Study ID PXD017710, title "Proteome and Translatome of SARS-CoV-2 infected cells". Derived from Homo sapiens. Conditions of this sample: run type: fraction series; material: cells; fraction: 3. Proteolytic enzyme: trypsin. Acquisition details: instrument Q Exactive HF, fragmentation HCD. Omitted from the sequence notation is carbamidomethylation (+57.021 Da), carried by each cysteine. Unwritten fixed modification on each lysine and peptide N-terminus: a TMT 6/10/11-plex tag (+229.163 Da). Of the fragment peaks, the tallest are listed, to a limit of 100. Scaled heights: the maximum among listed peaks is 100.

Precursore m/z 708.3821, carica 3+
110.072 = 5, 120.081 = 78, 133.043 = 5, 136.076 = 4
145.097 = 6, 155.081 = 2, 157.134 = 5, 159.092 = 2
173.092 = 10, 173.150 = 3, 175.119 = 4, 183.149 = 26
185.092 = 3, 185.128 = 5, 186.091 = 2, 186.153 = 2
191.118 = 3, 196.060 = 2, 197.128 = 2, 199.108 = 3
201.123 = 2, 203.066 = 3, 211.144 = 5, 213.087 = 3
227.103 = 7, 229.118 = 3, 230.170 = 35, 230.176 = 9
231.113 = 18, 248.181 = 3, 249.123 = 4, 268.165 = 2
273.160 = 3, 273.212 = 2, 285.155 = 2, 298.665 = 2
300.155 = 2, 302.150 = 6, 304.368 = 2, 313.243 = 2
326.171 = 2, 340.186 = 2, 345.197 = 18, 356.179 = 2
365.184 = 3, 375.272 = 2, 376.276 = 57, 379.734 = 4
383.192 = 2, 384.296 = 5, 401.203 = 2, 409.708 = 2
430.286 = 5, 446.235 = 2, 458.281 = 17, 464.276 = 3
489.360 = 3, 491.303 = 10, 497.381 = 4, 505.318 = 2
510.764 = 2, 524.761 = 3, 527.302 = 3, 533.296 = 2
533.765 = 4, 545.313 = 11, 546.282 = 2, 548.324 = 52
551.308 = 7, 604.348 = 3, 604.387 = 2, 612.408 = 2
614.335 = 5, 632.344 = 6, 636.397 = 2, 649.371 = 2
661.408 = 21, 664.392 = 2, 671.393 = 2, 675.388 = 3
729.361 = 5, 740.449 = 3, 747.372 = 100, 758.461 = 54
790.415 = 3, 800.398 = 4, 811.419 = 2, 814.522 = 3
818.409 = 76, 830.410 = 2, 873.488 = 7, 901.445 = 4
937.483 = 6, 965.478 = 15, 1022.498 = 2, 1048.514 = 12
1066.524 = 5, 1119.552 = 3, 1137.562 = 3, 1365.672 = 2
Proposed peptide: DISSDAFTALDPLGDK (almost certain, 99%)
Modified residues: only the fixed ones
Mass error: +2.1 ppm
Explained intensity: 83%
Cleavages seen: 15 of 15
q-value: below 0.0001
Source protein: Disabled homolog 2 (DAB2, P98082)
Residues: 631-646
Organism: Homo sapiens
Measured neutral mass: 2122.124 Da
Residues whose order the peaks leave open: none
Fragment ions:
y(1): 376.276
y(2): 491.303
y(3): 548.324
y(4): 661.408
y(5): 758.461
y(5)^2: 379.734
y(6): 873.488
b(1): 345.197
b(2): 458.281
b(3): 545.313
b(4): 632.344
b(5): 747.372
b(6): 818.409
b(7): 965.478
b(8): 1066.524
b(9): 1137.562
b(11): 1365.672
y(5)-H2O: 740.449
b(3)-H2O: 527.302
b(4)-H2O: 614.335
b(5)-H2O: 729.361
b(6)-H2O: 800.398
b(8)-H2O: 1048.514
b(9)-H2O: 1119.552
a(2): 430.286
a(4): 604.348
a(6): 790.415
a(7): 937.483
int(TA-CO): 145.097
int(TA-H2O): 155.081
int(AL-CO): 157.134
int(TA): 173.092
int(PL-CO): 183.149
int(DP-CO): 185.092
int(AL): 185.128
int(IS): 201.123
int(SD): 203.066
int(PL): 211.144
int(DP): 213.087
int(LD): 229.118
int(FT-H2O): 231.113
int(FT): 249.123
int(PLG): 268.165
int(ALD): 300.155
int(LDP): 326.171
int(DPLG): 383.192
int(TALD): 401.203
imm(F): 120.081
cleaved tag: 230.170